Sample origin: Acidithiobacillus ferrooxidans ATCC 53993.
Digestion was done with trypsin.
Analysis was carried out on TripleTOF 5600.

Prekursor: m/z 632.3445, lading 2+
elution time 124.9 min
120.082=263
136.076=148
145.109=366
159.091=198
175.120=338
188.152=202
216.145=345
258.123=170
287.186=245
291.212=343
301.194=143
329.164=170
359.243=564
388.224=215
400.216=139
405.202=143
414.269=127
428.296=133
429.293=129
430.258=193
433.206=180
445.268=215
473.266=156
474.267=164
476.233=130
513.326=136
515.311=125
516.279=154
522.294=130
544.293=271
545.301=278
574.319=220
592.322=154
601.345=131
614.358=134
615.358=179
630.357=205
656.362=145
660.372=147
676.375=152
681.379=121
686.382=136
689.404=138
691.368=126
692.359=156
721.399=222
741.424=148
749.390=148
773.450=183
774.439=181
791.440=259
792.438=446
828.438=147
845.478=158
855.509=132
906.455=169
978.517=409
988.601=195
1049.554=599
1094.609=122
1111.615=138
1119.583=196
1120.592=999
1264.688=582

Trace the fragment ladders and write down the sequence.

In neutral form, the 2+ precursor at m/z 632.3445 has a mass of 1262.674 Da.

The y-ion series, read from the C-terminus, with a start of 19.018 (water plus a proton):
y1 175.120: +156.102 = R
y3 359.243: +184.123 = tentatively A + L/I, order unknown
y4 474.267: +115.024 = D
y 791.440: +317.173 = residues left unassigned
MH+ minus the last y ion: 472.24 = residues left unassigned

b ladder from the N-terminus, baseline proton = 1.007:
b1 216.145: +215.138 = A with the terminal +144.10
b2 287.186: +71.041 = A
b3 473.266: +186.080 = W
b4 544.293: +71.027 = A
b5 691.368: +147.075 = F

From b 691.368, y 474.267 and the neutral mass: 99.05 = V

Partial sequence: [iTRAQ4plex]-AAWAFVD<gap 184.123>R.

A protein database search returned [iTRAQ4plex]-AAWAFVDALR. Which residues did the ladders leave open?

AL accounts for the 184.123 gap (calc. 184.121).
Whole peptide: calculated 1262.689 Da, measured 1262.674.

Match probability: 99%
Annotated peaks:
120.082	imm(F)
145.109	intact tag
159.091	imm(W)
175.120	y1
188.152	a1
216.145	b1
287.186	b2
359.243	y3
433.206	internal AFVD
445.268	a3
473.266	b3
474.267	y4
476.233	internal AWAF
516.279	y9-NH3^2
544.293	b4
691.368	b5
791.440	y7